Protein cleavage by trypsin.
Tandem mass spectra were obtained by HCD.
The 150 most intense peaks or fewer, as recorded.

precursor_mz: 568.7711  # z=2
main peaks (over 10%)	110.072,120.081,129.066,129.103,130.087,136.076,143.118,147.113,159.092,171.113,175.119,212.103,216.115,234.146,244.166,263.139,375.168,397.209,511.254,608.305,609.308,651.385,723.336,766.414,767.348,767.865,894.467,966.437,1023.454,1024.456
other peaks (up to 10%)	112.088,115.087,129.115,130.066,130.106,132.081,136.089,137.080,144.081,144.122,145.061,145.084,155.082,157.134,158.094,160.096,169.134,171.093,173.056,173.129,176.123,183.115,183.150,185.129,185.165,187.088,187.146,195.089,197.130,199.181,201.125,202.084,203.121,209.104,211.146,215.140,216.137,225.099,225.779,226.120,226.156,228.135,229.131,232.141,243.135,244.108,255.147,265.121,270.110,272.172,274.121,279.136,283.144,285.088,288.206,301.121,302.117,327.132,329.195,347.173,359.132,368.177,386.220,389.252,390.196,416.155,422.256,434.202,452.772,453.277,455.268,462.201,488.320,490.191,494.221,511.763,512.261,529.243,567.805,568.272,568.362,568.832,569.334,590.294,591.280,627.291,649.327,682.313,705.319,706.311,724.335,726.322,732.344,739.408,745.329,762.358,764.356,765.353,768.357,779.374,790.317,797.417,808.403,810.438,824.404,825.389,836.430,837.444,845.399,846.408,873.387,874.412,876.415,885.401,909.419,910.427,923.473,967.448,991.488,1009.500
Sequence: LGGWDPNYSK, probability 0.99
PTMs: none
Molecular formula: C52H73N13O16
Monoisotopic mass: 1135.5298 Da
Intensity explained: 53%
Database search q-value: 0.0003
Measured neutral mass: 1135.528 Da
Fragment matches:
129.103	y1-H2O
130.087	y1-NH3
136.076	imm Y
137.080	imm Y isotope
143.118	a2
144.122	a2 isotope
147.113	y1
159.092	imm W
160.096	imm W isotope
171.113	b2
212.103	internal PN
216.115	internal GW-CO
216.137	y2-H2O
228.135	b3
234.146	y2
244.108	internal GW
274.121	internal WD-CO
302.117	internal WD
327.132	internal DPN
375.168	internal PNY
397.209	y3
416.155	internal GGWD
462.201	internal PNYS
494.221	y4-NH3
511.254	y4
512.261	y4 isotope
529.243	b5
590.294	y5-H2O
591.280	y5-NH3
608.305	y5
609.308	y5 isotope
705.319	y6-H2O
706.311	y6-NH3
723.336	y6
724.335	y6 isotope
885.401	b8-H2O
909.419	y7
910.427	y7 isotope
966.437	y8
967.448	y8 isotope
1023.454	y9
1024.456	y9 isotope